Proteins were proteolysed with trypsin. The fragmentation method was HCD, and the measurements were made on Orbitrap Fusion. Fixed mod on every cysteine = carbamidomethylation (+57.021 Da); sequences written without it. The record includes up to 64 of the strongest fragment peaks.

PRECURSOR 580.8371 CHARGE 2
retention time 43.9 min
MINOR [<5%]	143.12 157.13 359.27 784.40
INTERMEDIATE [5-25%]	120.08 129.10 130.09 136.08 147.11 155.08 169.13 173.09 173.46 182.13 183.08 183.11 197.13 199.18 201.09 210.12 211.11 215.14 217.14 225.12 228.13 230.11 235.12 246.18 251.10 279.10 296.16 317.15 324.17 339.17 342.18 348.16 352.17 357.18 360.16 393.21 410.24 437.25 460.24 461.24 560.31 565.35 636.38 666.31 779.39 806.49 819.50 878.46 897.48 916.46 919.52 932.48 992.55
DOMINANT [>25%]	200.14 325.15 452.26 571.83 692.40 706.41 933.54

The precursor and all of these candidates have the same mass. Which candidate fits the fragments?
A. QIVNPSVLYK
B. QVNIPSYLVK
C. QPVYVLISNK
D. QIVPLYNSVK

QVNIPSYLVK, option B.

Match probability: 99%
Explained peaks: y1 +K 147.11 | y2 +V 246.18 | y3 +L 359.27 | y6 +PSY 706.41 | y7 +I 819.50 | y8 +N 933.54 | b2 +QV 228.13 | b3 +N 342.18 | y1-H2O 129.10 | y1-NH3 130.09 | b2-H2O 210.12 | b2-NH3 211.11 | b3-H2O 324.17 | b3-NH3 325.15 | b4-H2O 437.25 | b7-H2O 784.40 | b8-H2O 897.48 | a2 200.14 | p-H2O^2 571.83 | internal SY 251.10 | internal PSY 348.16 | internal IPSY 461.24 | internal PSYLV 560.31 | imm Y 136.08